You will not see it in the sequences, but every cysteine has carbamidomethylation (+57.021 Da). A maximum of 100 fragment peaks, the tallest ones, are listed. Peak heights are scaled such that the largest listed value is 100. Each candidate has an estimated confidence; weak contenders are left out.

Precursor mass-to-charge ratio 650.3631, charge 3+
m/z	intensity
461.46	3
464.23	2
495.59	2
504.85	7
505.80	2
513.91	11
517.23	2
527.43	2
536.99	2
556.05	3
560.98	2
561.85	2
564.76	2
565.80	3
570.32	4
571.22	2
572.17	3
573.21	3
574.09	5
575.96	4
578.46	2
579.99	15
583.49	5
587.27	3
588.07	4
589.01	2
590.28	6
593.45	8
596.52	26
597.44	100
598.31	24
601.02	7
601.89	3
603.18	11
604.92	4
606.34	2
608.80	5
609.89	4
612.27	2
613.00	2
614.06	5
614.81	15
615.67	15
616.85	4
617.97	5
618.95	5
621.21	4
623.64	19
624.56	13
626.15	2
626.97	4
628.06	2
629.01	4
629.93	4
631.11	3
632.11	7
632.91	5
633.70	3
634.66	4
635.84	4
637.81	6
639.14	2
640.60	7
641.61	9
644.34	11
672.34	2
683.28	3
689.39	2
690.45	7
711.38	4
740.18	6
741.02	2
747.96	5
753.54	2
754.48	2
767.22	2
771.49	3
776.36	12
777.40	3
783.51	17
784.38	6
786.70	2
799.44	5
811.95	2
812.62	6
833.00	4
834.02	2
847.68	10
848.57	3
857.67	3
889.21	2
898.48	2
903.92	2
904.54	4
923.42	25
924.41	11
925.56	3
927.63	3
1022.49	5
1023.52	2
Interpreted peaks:
590.28: y6
689.39: y7 +V
776.36: y8 +S
923.42: y9 +F
1022.49: y10 +V
847.68: y16^2
603.18: y17^3 +I
570.32: b6
799.44: b8 +TQ
513.91: b10^2 +KV
597.44: y17-18^3 or y17-17^3
644.34: p-18^3
777.40: y8+i
924.41: y9+i
1023.52: y10+i
Candidate: AAIAKDTQKVFSVEAATAK (99%)
Monoisotopic mass: 1948.0629 Da | Mass error: +2.3 ppm | Matched intensity: 34% | Cleavages seen: 9 of 18 | Protein: Acyl-CoA dehydrogenase (B2M23_01180, A0AAC9W1U1) | Protein positions: 302-320 | Neutral mass: 1948.067 Da | Order not shown by the fragments: A4-D6, T7-Q8, E14-K19

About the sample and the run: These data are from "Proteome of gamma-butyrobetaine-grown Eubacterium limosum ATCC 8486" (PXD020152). Sample origin: Eubacterium limosum. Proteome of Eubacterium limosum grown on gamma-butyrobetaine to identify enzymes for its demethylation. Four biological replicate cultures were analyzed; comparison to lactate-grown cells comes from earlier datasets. Recorded for this sample: strain: ATCC 8486; genome: CP019962.1; material: cells; treatment: gamma-butyrobetaine as growth substrate; dose: 50 mM; medium: defined anaerobic low salt medium. Peptides were produced with trypsin as the protease. The experiment used Orbitrap Fusion as its mass spectrometer. Expect fragment mass errors of up to 0.5 m/z.